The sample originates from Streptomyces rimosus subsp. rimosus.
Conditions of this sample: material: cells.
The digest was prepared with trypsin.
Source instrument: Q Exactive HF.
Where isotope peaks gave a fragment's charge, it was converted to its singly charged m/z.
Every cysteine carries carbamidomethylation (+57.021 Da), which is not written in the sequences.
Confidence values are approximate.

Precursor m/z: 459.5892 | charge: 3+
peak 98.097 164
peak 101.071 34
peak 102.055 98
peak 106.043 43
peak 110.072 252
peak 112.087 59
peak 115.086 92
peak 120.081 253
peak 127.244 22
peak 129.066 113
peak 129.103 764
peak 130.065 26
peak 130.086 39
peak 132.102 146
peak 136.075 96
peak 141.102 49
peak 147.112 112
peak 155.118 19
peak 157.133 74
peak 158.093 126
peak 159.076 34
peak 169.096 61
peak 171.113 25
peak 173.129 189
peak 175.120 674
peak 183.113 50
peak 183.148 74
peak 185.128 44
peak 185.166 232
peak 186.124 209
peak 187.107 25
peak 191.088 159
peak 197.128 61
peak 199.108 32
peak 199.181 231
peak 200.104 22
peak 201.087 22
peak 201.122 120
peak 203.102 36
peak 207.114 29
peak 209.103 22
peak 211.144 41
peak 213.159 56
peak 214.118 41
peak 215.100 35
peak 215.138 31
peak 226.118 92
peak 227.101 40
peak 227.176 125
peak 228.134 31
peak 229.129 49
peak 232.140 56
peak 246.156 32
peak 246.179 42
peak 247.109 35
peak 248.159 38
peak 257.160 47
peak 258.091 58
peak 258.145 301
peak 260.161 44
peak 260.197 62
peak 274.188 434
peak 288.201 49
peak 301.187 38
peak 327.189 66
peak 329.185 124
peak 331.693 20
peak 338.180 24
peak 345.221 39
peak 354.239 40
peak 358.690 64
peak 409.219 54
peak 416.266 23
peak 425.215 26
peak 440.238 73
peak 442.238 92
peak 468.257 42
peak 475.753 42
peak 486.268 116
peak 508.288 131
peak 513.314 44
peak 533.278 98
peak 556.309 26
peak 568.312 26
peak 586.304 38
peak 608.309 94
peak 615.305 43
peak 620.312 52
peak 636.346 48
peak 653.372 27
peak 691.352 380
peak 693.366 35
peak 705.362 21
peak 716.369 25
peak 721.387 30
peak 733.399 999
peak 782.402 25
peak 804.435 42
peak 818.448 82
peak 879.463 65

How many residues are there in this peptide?
12 residues.

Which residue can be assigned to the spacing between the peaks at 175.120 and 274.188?
The spacing of 99.068 matches valine (V), whose residue mass is 99.068.

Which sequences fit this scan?
VIVDAPEHELVR (99%)

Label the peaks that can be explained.
175.120 -> y1; 274.188 -> y2; 653.372 -> y5; 327.189 -> y5++; 782.402 -> y6; 879.463 -> y7; 440.238 -> y7++; 475.753 -> y8++; 533.278 -> y9++; 213.159 -> b2; 158.093 -> y1-NH3; 257.160 -> y2-NH3; 636.346 -> y5-NH3; 185.166 -> a2; 102.055 -> immonium E; 110.072 -> immonium H; 112.087 -> immonium R-NH3

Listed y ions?
y1, y2, y5, y6, y7, y8 and y9.

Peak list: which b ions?
b2.

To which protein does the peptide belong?
Nucleoside phosphorylase domain-containing protein (SRIMR7_05790, A0ABY3YWC5), residues 185 to 196.

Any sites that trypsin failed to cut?
Missed cleavages: none.